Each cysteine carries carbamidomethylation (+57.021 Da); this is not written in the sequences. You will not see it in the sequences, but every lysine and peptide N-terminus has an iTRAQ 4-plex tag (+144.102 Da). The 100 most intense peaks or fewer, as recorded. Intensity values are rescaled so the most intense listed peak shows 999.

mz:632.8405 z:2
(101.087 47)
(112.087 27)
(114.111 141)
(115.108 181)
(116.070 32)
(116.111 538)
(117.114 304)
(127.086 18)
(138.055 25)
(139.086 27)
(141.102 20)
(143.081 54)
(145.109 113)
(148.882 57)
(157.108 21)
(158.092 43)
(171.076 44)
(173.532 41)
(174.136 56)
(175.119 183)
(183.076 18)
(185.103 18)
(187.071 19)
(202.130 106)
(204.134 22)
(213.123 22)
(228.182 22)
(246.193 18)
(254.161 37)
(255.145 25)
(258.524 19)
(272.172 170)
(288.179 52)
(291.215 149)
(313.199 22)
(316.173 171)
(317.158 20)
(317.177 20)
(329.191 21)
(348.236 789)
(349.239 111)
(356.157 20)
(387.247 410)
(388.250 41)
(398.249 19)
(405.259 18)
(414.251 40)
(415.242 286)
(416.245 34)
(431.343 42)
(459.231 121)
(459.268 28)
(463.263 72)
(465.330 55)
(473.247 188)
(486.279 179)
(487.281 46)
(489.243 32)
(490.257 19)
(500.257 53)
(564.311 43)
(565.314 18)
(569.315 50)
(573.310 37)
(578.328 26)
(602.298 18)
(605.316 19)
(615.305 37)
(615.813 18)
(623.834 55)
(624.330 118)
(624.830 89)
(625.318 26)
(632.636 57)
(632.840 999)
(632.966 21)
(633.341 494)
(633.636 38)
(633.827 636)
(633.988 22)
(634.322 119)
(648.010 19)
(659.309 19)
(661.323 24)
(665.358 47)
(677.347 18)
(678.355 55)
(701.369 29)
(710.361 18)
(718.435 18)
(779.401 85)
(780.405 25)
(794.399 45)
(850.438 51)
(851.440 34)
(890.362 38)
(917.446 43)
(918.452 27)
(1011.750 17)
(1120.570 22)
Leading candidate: GNVATNTDGK
Reliability: very high, 99%
Theoretical neutral mass: 1263.6663 Da | Protein match: Fibrinogen beta chain (FGB, P02675) | Position in protein: 304-313 | Precursor neutral mass: 1263.666 Da | Stretches of unproven order: none
Interpreted peaks:
ion	m/z
prec^2+	632.840
y2	348.236
reporter ion	116.111
prec^2+ 13C	633.341
a3	387.247
reporter ion	117.114
b3	415.242
reporter ion	115.108
b4	486.279
b2	316.173
y1	291.215
reporter ion	114.111
prec-NH3^2+	624.330
intact tag	145.109
y2 13C	349.239
b1	202.130
prec-NH3^2+ 13C	624.830
y6	779.401
y3	463.263
a1	174.136
prec-H2O^2+	623.834
y5	678.355
a2	288.179
y7	850.438
b5-H2O	569.315
b4 13C	487.281
b8	917.446
y4	564.311
a3 13C	388.250
y7 13C	851.440
b3 13C	416.245
b6	701.369
b8 13C	918.452
y6 13C	780.405
y5-NH3	661.323
b2 13C	317.177
y4 13C	565.314

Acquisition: The origin of the sample is Homo sapiens. The study examines the proteomic basis of intracranial aneurysm formation, rupture and subsequent cerebral vasospasm. Pooled brain vessel tissue and serum from three patient subgroups with intracranial aneurysm and a control group without cerebrovascular disorder were compared by iTRAQ labelling, with each run holding all four groups. Experimental condition: material: brain vessel tissue; groups in itraq mix: control and three intracranial aneurysm subgroups (pooled). Enzyme used for proteolysis: trypsin. How were the spectra acquired? On LTQ Orbitrap, using HCD.